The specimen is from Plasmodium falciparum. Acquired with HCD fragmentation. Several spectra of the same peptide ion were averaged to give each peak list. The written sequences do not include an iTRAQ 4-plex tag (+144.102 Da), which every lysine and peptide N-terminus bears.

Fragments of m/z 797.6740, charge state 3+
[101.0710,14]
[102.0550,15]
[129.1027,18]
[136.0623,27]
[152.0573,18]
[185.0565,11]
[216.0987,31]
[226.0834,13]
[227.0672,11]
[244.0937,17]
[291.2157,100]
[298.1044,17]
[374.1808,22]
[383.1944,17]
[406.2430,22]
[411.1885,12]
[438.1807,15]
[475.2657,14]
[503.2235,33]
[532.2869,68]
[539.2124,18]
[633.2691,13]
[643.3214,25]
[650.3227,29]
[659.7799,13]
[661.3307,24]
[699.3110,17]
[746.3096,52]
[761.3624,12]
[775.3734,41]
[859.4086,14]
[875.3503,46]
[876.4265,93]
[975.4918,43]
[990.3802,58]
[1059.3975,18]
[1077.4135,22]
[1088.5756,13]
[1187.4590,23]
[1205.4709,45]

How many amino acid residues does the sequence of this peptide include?
18 residues in total.

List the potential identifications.
NDEENEDSQLVTNEGS[Phospho]DK, 99%

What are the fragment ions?
y1 at 291.22, y2 at 406.24, b2 at 374.18, b3 at 503.22, b5 at 746.31, b6 at 875.35, b7 at 990.38, b8 at 1077.41, b9 at 1205.47, y3-H3PO4 at 475.27, y4-H3PO4 at 532.29, y5-H3PO4 at 661.33, y6-H3PO4 at 775.37, y7-H3PO4 at 876.43, y8-H3PO4 at 975.49, y9-H3PO4 at 1088.58, b8-H2O at 1059.40, b9-H2O at 1187.46, internal-SQ at 216.10, internal-EN-H2O at 226.08, internal-EN at 244.09, imm. Q at 101.07, imm. E at 102.06

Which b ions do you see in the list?
b2, b3, b5, b6, b7, b8 and b9.

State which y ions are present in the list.
y1 and y2.